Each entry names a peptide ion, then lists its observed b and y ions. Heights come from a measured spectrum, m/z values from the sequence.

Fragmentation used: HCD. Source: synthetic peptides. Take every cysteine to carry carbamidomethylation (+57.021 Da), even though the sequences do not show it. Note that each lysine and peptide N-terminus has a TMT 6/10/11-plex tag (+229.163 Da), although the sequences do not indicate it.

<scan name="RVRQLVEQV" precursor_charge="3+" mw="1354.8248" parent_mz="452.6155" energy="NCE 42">
<peaks>
  <peak mz="555.851" intensity="100" label="b7(2+)"/>
  <peak mz="441.795" intensity="89" label="b5(2+)"/>
  <peak mz="118.086" intensity="67" label="y1"/>
  <peak mz="385.253" intensity="63" label="b4(2+)"/>
  <peak mz="491.330" intensity="54" label="b6(2+)"/>
  <peak mz="321.224" intensity="43" label="b3(2+)"/>
  <peak mz="619.880" intensity="8" label="b8(2+)"/>
  <peak mz="882.583" intensity="6" label="b5"/>
  <peak mz="193.639" intensity="5" label="b1(2+)"/>
</peaks>
</scan>

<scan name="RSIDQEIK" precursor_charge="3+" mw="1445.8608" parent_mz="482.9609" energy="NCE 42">
<peaks>
  <peak mz="351.211" intensity="100" label="b4(2+)"/>
  <peak mz="376.276" intensity="88" label="y1"/>
  <peak mz="489.360" intensity="42" label="y2"/>
  <peak mz="701.414" intensity="25" label="b4"/>
  <peak mz="237.155" intensity="16" label="b2(2+)"/>
  <peak mz="618.402" intensity="15" label="y3"/>
  <peak mz="415.240" intensity="13" label="b5(2+)"/>
  <peak mz="479.761" intensity="12" label="b6(2+)"/>
  <peak mz="746.461" intensity="12" label="y4"/>
  <peak mz="958.516" intensity="10" label="b6"/>
  <peak mz="193.639" intensity="7" label="b1(2+)"/>
  <peak mz="473.303" intensity="7" label="b2"/>
  <peak mz="386.271" intensity="6" label="b1"/>
  <peak mz="829.473" intensity="5" label="b5"/>
</peaks>
</scan>

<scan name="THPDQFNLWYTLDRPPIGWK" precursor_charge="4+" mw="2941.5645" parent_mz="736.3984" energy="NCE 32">
<peaks>
  <peak mz="787.948" intensity="100" label="y11(2+)"/>
  <peak mz="535.267" intensity="97" label="b7(2+)"/>
  <peak mz="706.417" intensity="60" label="y10(2+)"/>
  <peak mz="880.988" intensity="57" label="y12(2+)"/>
  <peak mz="591.809" intensity="53" label="b8(2+)"/>
  <peak mz="404.711" intensity="32" label="b5(2+)"/>
  <peak mz="468.277" intensity="30" label="b2"/>
  <peak mz="478.245" intensity="22" label="b6(2+)"/>
  <peak mz="541.837" intensity="19" label="y7(2+)"/>
  <peak mz="655.893" intensity="18" label="y9(2+)"/>
  <peak mz="340.682" intensity="14" label="b4(2+)"/>
  <peak mz="937.530" intensity="13" label="y13(2+)"/>
  <peak mz="599.351" intensity="10" label="y8(2+)"/>
  <peak mz="680.357" intensity="9" label="b4"/>
  <peak mz="994.551" intensity="9" label="y14(2+)"/>
  <peak mz="376.276" intensity="8" label="y1"/>
  <peak mz="684.849" intensity="8" label="b9(2+)"/>
  <peak mz="619.377" intensity="6" label="y3"/>
  <peak mz="808.415" intensity="6" label="b5"/>
  <peak mz="926.566" intensity="6" label="y6"/>
  <peak mz="463.787" intensity="5" label="y6(2+)"/>
  <peak mz="1182.610" intensity="5" label="b8"/>
  <peak mz="766.380" intensity="4" label="b10(2+)"/>
  <peak mz="1069.526" intensity="4" label="b7"/>
  <peak mz="331.218" intensity="3" label="b1"/>
  <peak mz="1068.086" intensity="3" label="y15(2+)"/>
  <peak mz="825.772" intensity="2" label="y18(3+)"/>
  <peak mz="955.484" intensity="2" label="b6"/>
  <peak mz="562.355" intensity="1" label="y2"/>
  <peak mz="816.904" intensity="1" label="b11(2+)"/>
  <peak mz="829.513" intensity="1" label="y5"/>
</peaks>
</scan>

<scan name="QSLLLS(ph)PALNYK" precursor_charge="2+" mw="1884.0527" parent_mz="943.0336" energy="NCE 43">
<peaks>
  <peak mz="445.261" intensity="100" label="b2"/>
  <peak mz="558.345" intensity="73" label="b3"/>
  <peak mz="358.229" intensity="64" label="b1"/>
  <peak mz="671.429" intensity="53" label="b4"/>
  <peak mz="376.276" intensity="41" label="y1"/>
  <peak mz="539.339" intensity="27" label="y2"/>
  <peak mz="653.382" intensity="20" label="y3"/>
  <peak mz="934.556" intensity="16" label="y6"/>
  <peak mz="766.466" intensity="11" label="y4"/>
  <peak mz="784.513" intensity="11" label="b5"/>
  <peak mz="837.503" intensity="5" label="y5"/>
  <peak mz="664.365" intensity="2" label="y9(2+)"/>
</peaks>
</scan>

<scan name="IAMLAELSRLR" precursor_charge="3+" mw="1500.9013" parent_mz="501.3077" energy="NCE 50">
<peaks>
  <peak mz="414.291" intensity="100" label="b2"/>
  <peak mz="545.332" intensity="62" label="b3"/>
  <peak mz="343.254" intensity="44" label="b1"/>
  <peak mz="175.119" intensity="30" label="y1"/>
  <peak mz="658.416" intensity="18" label="b4"/>
  <peak mz="288.203" intensity="11" label="y2"/>
  <peak mz="322.714" intensity="6" label="y5(2+)"/>
  <peak mz="729.453" intensity="6" label="b5"/>
  <peak mz="531.336" intensity="3" label="y4"/>
  <peak mz="644.420" intensity="3" label="y5"/>
  <peak mz="844.500" intensity="3" label="y7"/>
  <peak mz="266.172" intensity="2" label="y4(2+)"/>
  <peak mz="580.334" intensity="2" label="y10(2+)"/>
  <peak mz="858.496" intensity="2" label="b6"/>
  <peak mz="422.754" intensity="1" label="y7(2+)"/>
  <peak mz="444.304" intensity="1" label="y3"/>
  <peak mz="773.463" intensity="1" label="y6"/>
  <peak mz="957.584" intensity="1" label="y8"/>
</peaks>
</scan>

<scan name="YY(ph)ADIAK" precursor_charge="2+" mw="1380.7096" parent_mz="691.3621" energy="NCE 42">
<peaks>
  <peak mz="822.327" intensity="100" label="b4"/>
  <peak mz="376.276" intensity="80" label="y1"/>
  <peak mz="560.397" intensity="50" label="y3"/>
  <peak mz="393.234" intensity="49" label="b1"/>
  <peak mz="447.313" intensity="48" label="y2"/>
  <peak mz="636.263" intensity="27" label="b2"/>
  <peak mz="935.411" intensity="19" label="b5"/>
  <peak mz="675.424" intensity="16" label="y4"/>
  <peak mz="707.300" intensity="13" label="b3"/>
  <peak mz="746.461" intensity="13" label="y5"/>
  <peak mz="1006.448" intensity="11" label="b6"/>
  <peak mz="989.491" intensity="8" label="y6"/>
</peaks>
</scan>

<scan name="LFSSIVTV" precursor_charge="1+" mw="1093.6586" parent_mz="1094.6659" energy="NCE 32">
<peaks>
  <peak mz="343.254" intensity="100" label="b1"/>
  <peak mz="664.387" intensity="79" label="b4"/>
  <peak mz="490.323" intensity="53" label="b2"/>
  <peak mz="777.471" intensity="47" label="b5"/>
  <peak mz="577.355" intensity="40" label="b3"/>
  <peak mz="876.539" intensity="17" label="b6"/>
  <peak mz="219.134" intensity="4" label="y2"/>
  <peak mz="977.587" intensity="2" label="b7"/>
</peaks>
</scan>

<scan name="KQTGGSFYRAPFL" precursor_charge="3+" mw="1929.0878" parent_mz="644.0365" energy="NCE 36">
<peaks>
  <peak mz="582.843" intensity="100" label="b7(2+)"/>
  <peak mz="664.374" intensity="48" label="b8(2+)"/>
  <peak mz="376.223" intensity="43" label="y3"/>
  <peak mz="509.308" intensity="39" label="b6(2+)"/>
  <peak mz="408.771" intensity="33" label="b3(2+)"/>
  <peak mz="358.247" intensity="32" label="b2(2+)"/>
  <peak mz="294.218" intensity="29" label="b1(2+)"/>
  <peak mz="1114.568" intensity="20" label="y10"/>
  <peak mz="279.170" intensity="18" label="y2"/>
  <peak mz="1215.616" intensity="17" label="y11"/>
  <peak mz="437.282" intensity="16" label="b4(2+)"/>
  <peak mz="1343.674" intensity="13" label="y12"/>
  <peak mz="447.260" intensity="12" label="y4"/>
  <peak mz="465.792" intensity="12" label="b5(2+)"/>
  <peak mz="742.425" intensity="10" label="b9(2+)"/>
  <peak mz="587.428" intensity="7" label="b1"/>
  <peak mz="603.361" intensity="7" label="y5"/>
  <peak mz="1057.547" intensity="7" label="y9"/>
  <peak mz="132.102" intensity="6" label="y1"/>
  <peak mz="913.493" intensity="6" label="y7"/>
  <peak mz="1000.525" intensity="6" label="y8"/>
  <peak mz="766.425" intensity="5" label="y6"/>
  <peak mz="777.943" intensity="4" label="b10(2+)"/>
</peaks>
</scan>

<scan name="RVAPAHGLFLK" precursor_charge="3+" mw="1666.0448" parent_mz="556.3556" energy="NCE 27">
<peaks>
  <peak mz="556.345" intensity="100" label="y8(2+)"/>
  <peak mz="516.319" intensity="3" label="b8(2+)"/>
  <peak mz="431.266" intensity="2" label="b6(2+)"/>
  <peak mz="459.777" intensity="2" label="b7(2+)"/>
  <peak mz="636.428" intensity="2" label="y3"/>
  <peak mz="589.853" intensity="2" label="b9(2+)"/>
  <peak mz="489.360" intensity="1" label="y2"/>
  <peak mz="376.276" intensity="1" label="y1"/>
  <peak mz="806.534" intensity="1" label="y5"/>
  <peak mz="472.300" intensity="1" label="y6(2+)"/>
  <peak mz="646.395" intensity="1" label="b10(2+)"/>
  <peak mz="749.512" intensity="1" label="y4"/>
  <peak mz="724.467" intensity="1" label="b5"/>
  <peak mz="362.737" intensity="1" label="b5(2+)"/>
  <peak mz="507.819" intensity="1" label="y7(2+)"/>
  <peak mz="641.398" intensity="1" label="y10(2+)"/>
  <peak mz="278.692" intensity="1" label="b3(2+)"/>
  <peak mz="485.340" intensity="1" label="b2"/>
  <peak mz="591.863" intensity="1" label="y9(2+)"/>
  <peak mz="861.526" intensity="1" label="b6"/>
  <peak mz="318.718" intensity="1" label="y3(2+)"/>
</peaks>
</scan>

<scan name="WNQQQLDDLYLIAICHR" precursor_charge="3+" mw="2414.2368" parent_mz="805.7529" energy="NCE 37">
<peaks>
  <peak mz="656.330" intensity="100" label="y5"/>
  <peak mz="769.414" intensity="99" label="y6"/>
  <peak mz="882.498" intensity="76" label="y7"/>
  <peak mz="1257.606" intensity="73" label="b8"/>
  <peak mz="786.410" intensity="68" label="b4"/>
  <peak mz="914.468" intensity="62" label="b5"/>
  <peak mz="1045.561" intensity="60" label="y8"/>
  <peak mz="658.351" intensity="53" label="b3"/>
  <peak mz="472.209" intensity="39" label="y3"/>
  <peak mz="585.293" intensity="38" label="y4"/>
  <peak mz="530.292" intensity="34" label="b2"/>
  <peak mz="175.119" intensity="32" label="y1"/>
  <peak mz="1370.690" intensity="22" label="b9"/>
  <peak mz="416.250" intensity="18" label="b1"/>
  <peak mz="1158.645" intensity="15" label="y9"/>
  <peak mz="1027.552" intensity="14" label="b6"/>
  <peak mz="1388.699" intensity="14" label="y11"/>
  <peak mz="1142.579" intensity="13" label="b7"/>
  <peak mz="312.178" intensity="12" label="y2"/>
  <peak mz="1273.672" intensity="11" label="y10"/>
  <peak mz="1533.754" intensity="7" label="b10"/>
  <peak mz="328.668" intensity="6" label="y5(2+)"/>
  <peak mz="1501.783" intensity="6" label="y12"/>
  <peak mz="1646.838" intensity="3" label="b11"/>
</peaks>
</scan>

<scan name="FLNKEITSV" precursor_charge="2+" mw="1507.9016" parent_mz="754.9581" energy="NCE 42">
<peaks>
  <peak mz="545.837" intensity="100" label="b5(2+)"/>
  <peak mz="377.239" intensity="81" label="b1"/>
  <peak mz="490.323" intensity="35" label="b2"/>
  <peak mz="604.366" intensity="25" label="b3"/>
  <peak mz="481.315" intensity="22" label="b4(2+)"/>
  <peak mz="602.379" intensity="21" label="b6(2+)"/>
  <peak mz="905.551" intensity="14" label="y6"/>
  <peak mz="652.903" intensity="11" label="b7(2+)"/>
  <peak mz="1019.593" intensity="10" label="y7"/>
  <peak mz="205.118" intensity="8" label="y2"/>
  <peak mz="1132.677" intensity="7" label="y8"/>
  <peak mz="696.419" intensity="4" label="b8(2+)"/>
  <peak mz="1090.666" intensity="4" label="b5"/>
  <peak mz="118.086" intensity="2" label="y1"/>
  <peak mz="961.624" intensity="2" label="b4"/>
  <peak mz="306.166" intensity="1" label="y3"/>
</peaks>
</scan>

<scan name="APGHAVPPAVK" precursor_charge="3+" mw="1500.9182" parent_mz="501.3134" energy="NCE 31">
<peaks>
  <peak mz="370.747" intensity="100" label="y5(2+)"/>
  <peak mz="332.192" intensity="38" label="b5(2+)"/>
  <peak mz="296.674" intensity="27" label="b4(2+)"/>
  <peak mz="762.446" intensity="22" label="b6"/>
  <peak mz="740.487" intensity="20" label="y5"/>
  <peak mz="322.221" intensity="18" label="y4(2+)"/>
  <peak mz="643.434" intensity="14" label="y4"/>
  <peak mz="663.378" intensity="14" label="b5"/>
  <peak mz="381.727" intensity="11" label="b6(2+)"/>
  <peak mz="376.276" intensity="8" label="y1"/>
  <peak mz="546.381" intensity="5" label="y3"/>
  <peak mz="475.344" intensity="4" label="y2"/>
  <peak mz="301.207" intensity="3" label="b1"/>
  <peak mz="430.253" intensity="3" label="b7(2+)"/>
  <peak mz="455.282" intensity="3" label="b3"/>
  <peak mz="592.340" intensity="3" label="b4"/>
</peaks>
</scan>

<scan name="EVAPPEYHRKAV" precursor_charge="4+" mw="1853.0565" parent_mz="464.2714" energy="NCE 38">
<peaks>
  <peak mz="614.854" intensity="100" label="y8(2+)"/>
  <peak mz="529.318" intensity="65" label="b3"/>
  <peak mz="458.281" intensity="57" label="b2"/>
  <peak mz="359.213" intensity="29" label="b1"/>
  <peak mz="663.380" intensity="20" label="y9(2+)"/>
  <peak mz="501.806" intensity="16" label="y6(2+)"/>
  <peak mz="566.327" intensity="16" label="y7(2+)"/>
  <peak mz="442.589" intensity="6" label="y9(3+)"/>
  <peak mz="410.238" intensity="5" label="y8(3+)"/>
  <peak mz="420.274" intensity="4" label="y5(2+)"/>
  <peak mz="546.381" intensity="3" label="y3"/>
</peaks>
</scan>